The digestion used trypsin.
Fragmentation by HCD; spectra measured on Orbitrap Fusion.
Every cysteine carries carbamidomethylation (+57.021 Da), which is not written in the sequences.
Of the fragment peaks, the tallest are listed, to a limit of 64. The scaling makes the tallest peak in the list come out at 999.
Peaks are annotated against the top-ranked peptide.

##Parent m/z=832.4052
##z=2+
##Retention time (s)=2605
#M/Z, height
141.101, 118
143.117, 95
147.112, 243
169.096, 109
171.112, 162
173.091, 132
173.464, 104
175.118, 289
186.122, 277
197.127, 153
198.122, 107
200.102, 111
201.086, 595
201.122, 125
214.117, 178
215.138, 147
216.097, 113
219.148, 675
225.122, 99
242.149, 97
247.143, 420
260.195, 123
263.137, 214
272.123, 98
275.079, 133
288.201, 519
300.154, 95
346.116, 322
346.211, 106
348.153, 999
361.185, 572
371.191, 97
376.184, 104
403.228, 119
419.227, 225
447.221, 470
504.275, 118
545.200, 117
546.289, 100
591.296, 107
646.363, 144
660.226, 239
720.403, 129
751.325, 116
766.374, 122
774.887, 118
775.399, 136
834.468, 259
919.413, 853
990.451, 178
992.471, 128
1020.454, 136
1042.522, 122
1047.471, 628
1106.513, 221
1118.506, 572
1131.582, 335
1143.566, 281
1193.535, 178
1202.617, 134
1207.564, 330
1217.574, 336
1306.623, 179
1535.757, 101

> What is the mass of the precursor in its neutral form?
Applying (m/z − 1.00728) × 2 yields 1662.796 Da.

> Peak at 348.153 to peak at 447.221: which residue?
They sit 99.068 apart, and that matches valine (V) (residue mass 99.068).

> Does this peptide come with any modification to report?
No, none to report.

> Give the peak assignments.
147.112 → y1
260.195 → y2
591.296 → y5
751.325 → y6
919.413 → y8
990.451 → y9
1047.471 → y10
1118.506 → y11
1217.574 → y12
201.086 → b2
348.153 → b3
447.221 → b4
546.289 → b5
173.091 → a2
419.227 → a4
200.102 → int(AGA)
346.211 → int(FVV)
376.184 → int(EFV)
545.200 → int(PACTD)
660.226 → int(PACTDD)

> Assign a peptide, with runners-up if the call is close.
AEFVVAGAPACTDDLK (very strong)

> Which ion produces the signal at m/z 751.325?
Assignment for m/z 751.325: y6, i.e. the last 6 residues (CTDDLK), charge 1+.

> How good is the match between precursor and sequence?
Taking 832.4034 as the calculated m/z, the error equals +2.1 ppm.

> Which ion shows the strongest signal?
The annotation at m/z 348.153 is b3, which stands for the first 3 residues (AEF), charge 1+.